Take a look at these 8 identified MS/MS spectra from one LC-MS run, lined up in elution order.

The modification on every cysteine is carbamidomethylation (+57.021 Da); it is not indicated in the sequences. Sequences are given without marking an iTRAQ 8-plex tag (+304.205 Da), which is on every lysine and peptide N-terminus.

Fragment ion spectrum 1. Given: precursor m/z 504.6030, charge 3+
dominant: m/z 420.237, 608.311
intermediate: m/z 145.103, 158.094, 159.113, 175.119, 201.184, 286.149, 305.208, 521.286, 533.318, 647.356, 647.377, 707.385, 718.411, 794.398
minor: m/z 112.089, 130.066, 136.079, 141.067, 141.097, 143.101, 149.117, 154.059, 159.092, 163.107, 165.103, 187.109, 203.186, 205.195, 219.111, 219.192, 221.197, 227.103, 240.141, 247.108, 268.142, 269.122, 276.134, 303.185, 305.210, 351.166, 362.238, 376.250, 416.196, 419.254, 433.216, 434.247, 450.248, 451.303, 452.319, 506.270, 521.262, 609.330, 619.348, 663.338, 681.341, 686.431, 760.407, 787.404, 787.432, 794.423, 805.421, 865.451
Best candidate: DLNASVSAFQR
ID confidence: 99%
Could also be: none close
Modified residues: only the fixed ones | Formula: C58[13C]7H106N19[15N]O21 | Matched intensity: 56% | Backbone bonds with an ion: 9 of 10
Annotation:
  158.094 y(1)-NH3
  159.113 SV-CO internal
  175.119 y(1)
  187.109 SV internal
  276.134 FQ internal
  286.149 y(2)-NH3
  420.237 b(1)
  433.216 y(3)-NH3
  450.248 y(3)
  521.286 y(4)
  533.318 b(2)
  608.311 y(5)
  647.377 b(3)
  707.385 y(6)
  718.411 b(4)
  787.432 b(5)-H2O
  794.423 y(7)
  805.421 b(5)
  865.451 y(8)

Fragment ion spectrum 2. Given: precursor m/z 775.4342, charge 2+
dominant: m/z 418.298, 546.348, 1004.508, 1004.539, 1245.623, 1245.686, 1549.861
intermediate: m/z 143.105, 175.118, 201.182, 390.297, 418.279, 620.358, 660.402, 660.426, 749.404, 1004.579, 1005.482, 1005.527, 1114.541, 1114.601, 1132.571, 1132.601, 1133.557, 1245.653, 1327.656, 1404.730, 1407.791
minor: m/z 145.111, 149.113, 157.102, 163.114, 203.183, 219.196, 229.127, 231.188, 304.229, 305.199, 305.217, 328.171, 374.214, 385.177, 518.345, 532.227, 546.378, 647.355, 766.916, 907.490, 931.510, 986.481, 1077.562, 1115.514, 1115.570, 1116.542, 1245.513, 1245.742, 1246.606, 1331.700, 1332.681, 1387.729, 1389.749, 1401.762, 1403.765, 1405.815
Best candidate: LQPSAEFVGAAR
ID confidence: 99%
Could also be: none close
Modified residues: only the fixed ones | Formula: C62[13C]7H112N19[15N]O20 | Matched intensity: 38% | Backbone bonds with an ion: 6 of 11
Annotation:
  175.118 y(1)
  229.127 y(2)-NH3
  374.214 y(4)
  390.297 a(1)
  418.298 b(1)
  546.348 b(2)
  620.358 y(6)
  749.404 y(7)
  766.916 precursor-NH3^2
  1004.508 y(10)
  1115.570 y(11)-NH3
  1132.571 y(11)
  1549.861 precursor

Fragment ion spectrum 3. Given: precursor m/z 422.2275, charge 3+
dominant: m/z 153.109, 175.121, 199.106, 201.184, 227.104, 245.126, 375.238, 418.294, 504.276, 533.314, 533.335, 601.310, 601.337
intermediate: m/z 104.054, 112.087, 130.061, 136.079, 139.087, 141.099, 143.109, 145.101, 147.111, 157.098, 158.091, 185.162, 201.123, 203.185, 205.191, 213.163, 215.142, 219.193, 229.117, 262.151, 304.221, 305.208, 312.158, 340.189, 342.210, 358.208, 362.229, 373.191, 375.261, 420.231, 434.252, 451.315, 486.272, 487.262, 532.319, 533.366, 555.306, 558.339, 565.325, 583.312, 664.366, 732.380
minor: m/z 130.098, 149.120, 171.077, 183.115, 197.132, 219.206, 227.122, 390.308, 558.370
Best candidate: LDMPELSR
ID confidence: 99%
Could also be: none close
Modified residues: only the fixed ones | Formula: C47[13C]7H93N14[15N]O17S | Matched intensity: 50% | Backbone bonds with an ion: 7 of 7
Annotation:
  104.054 immonium M
  112.087 immonium R-NH3
  158.091 y(1)-NH3
  175.121 y(1)
  201.123 LS internal
  227.104 PE internal
  245.126 y(2)-NH3
  262.151 y(2)
  340.189 PEL internal
  358.208 y(3)-NH3
  375.238 y(3)
  390.308 a(1)
  418.294 b(1)
  486.272 y(4)-H2O
  504.276 y(4)
  533.314 b(2)
  583.312 y(5)-H2O
  601.337 y(5)
  664.366 b(3)
  732.380 y(6)

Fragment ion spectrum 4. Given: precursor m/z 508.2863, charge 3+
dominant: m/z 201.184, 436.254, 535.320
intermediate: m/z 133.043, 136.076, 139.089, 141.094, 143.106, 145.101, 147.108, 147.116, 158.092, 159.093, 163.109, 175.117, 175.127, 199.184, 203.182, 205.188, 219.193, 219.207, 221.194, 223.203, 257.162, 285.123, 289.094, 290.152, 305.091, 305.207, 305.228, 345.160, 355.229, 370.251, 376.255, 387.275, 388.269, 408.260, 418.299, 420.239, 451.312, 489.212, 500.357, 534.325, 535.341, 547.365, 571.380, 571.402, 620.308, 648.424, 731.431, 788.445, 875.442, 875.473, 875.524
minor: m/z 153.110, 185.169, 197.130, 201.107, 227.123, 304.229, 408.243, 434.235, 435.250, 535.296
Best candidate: MVLSGCAIIVR
ID confidence: 99%
Could also be: none close
Modified residues: only the fixed ones | Formula: C59[13C]7H119N18[15N]O17S2 | Matched intensity: 39% | Backbone bonds with an ion: 9 of 10
Annotation:
  133.043 immonium C(cam)
  158.092 y(1)-NH3
  175.117 y(1)
  257.162 y(2)-NH3
  289.094 GCA internal
  305.091 SGC internal
  345.160 CAI internal
  370.251 y(3)-NH3
  387.275 y(3)
  408.260 a(1)
  436.254 b(1)
  500.357 y(4)
  535.320 b(2)
  571.402 y(5)
  731.431 y(6)
  788.445 y(7)
  875.473 y(8)

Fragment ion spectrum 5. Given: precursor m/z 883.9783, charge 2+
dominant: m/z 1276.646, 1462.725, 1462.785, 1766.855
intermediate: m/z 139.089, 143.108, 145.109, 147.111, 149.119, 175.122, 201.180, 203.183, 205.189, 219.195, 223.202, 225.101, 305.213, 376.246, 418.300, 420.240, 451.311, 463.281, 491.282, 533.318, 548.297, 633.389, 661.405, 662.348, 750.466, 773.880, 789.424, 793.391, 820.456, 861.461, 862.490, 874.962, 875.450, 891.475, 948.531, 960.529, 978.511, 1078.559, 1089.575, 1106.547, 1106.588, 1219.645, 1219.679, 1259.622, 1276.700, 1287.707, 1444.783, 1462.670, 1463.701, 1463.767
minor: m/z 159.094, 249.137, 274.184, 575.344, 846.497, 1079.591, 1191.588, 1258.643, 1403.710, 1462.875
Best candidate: WGIQSAMNTSIVR
ID confidence: 99%
Could also be: none close
Modified residues: only the fixed ones | Formula: C70[13C]7H127N22[15N]O22S | Matched intensity: 30% | Backbone bonds with an ion: 9 of 12
Annotation:
  159.094 immonium W
  175.122 y(1)
  274.184 y(2)
  305.213 cleaved tag
  491.282 b(1)
  575.344 y(5)
  633.389 a(3)
  661.405 b(3)
  874.962 precursor-H2O^2
  875.450 precursor-NH3^2
  891.475 y(8)
  978.511 y(9)
  1078.559 b(7)
  1106.547 y(10)
  1219.645 y(11)
  1258.643 y(12)-H2O
  1259.622 y(12)-NH3
  1276.646 y(12)

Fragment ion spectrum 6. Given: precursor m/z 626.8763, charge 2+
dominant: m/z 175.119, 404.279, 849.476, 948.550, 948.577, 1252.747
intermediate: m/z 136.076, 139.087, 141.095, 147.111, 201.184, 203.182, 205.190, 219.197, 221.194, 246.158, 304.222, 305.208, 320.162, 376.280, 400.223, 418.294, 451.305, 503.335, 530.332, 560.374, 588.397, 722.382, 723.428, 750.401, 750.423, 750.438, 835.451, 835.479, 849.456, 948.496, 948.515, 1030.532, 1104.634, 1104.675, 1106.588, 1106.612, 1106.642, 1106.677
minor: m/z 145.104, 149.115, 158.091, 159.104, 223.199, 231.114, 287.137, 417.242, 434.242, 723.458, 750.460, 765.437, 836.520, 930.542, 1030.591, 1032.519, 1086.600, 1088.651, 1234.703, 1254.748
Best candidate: VVGYIIER
ID confidence: 99%
Could also be: none close
Modified residues: only the fixed ones | Formula: C51[13C]7H97N14[15N]O15 | Matched intensity: 36% | Backbone bonds with an ion: 6 of 7
Annotation:
  136.076 immonium Y
  158.091 y(1)-NH3
  175.119 y(1)
  287.137 y(2)-NH3
  320.162 VGY internal
  376.280 a(1)
  400.223 y(3)-NH3
  404.279 b(1)
  417.242 y(3)
  530.332 y(4)
  560.374 b(3)
  723.428 b(4)
  750.423 y(6)
  836.520 b(5)
  849.476 y(7)
  1252.747 precursor

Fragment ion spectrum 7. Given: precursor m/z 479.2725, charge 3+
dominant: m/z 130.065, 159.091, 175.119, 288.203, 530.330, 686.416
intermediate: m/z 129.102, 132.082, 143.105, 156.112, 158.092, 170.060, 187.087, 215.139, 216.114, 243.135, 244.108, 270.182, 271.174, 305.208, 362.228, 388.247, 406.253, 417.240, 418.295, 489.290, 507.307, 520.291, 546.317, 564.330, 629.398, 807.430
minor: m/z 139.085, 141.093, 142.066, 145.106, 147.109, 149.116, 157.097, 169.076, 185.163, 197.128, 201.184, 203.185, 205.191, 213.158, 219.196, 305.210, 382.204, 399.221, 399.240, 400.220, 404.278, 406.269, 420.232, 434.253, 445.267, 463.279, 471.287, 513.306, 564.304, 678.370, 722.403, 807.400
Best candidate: TTGWGVLEIR
ID confidence: 99%
Could also be: none close
Modified residues: only the fixed ones | Formula: C58[13C]7H106N17[15N]O18 | Matched intensity: 61% | Backbone bonds with an ion: 7 of 9
Annotation:
  129.102 GV-CO internal
  157.097 GV internal
  158.092 y(1)-NH3
  159.091 immonium W
  175.119 y(1)
  185.163 VL-CO internal
  213.158 VL internal
  215.139 LE-CO internal
  216.114 GW-CO internal
  243.135 LE internal
  244.108 GW internal
  270.182 GVL internal
  271.174 y(2)-NH3
  288.203 y(2)
  305.210 cleaved tag
  399.221 GVLE internal
  400.220 y(3)-NH3
  507.307 b(2)
  513.306 y(4)-NH3
  530.330 y(4)
  546.317 b(3)-H2O
  564.330 b(3)
  629.398 y(5)
  686.416 y(6)
  807.430 b(5)

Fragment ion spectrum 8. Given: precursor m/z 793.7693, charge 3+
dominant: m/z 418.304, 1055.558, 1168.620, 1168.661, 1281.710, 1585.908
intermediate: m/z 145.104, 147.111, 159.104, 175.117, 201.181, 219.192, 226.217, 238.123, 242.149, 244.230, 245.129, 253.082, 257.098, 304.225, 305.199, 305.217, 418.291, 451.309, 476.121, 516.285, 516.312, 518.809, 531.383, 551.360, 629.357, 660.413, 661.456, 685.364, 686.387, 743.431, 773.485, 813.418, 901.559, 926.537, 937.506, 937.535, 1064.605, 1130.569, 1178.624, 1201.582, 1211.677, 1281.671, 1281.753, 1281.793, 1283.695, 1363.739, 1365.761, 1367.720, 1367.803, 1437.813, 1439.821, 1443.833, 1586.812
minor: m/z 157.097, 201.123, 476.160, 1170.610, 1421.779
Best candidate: FVPFAAVAAANCINIPLMR
ID confidence: 90%
Could also be: none close
Modified residues: only the fixed ones | Formula: C102[13C]7H175N28[15N]O26S2 | Matched intensity: 5% | Backbone bonds with an ion: 3 of 18
Annotation:
  175.117 y(1)
  937.535 b(6)
  1130.569 y(9)

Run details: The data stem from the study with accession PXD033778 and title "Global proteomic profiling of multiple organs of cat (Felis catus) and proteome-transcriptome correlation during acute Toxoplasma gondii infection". Material from Felis catus was analysed. The sample: time: 7 days post-infection. Peptides were produced with trypsin as the protease. What were the spectra measured on? TripleTOF 5600.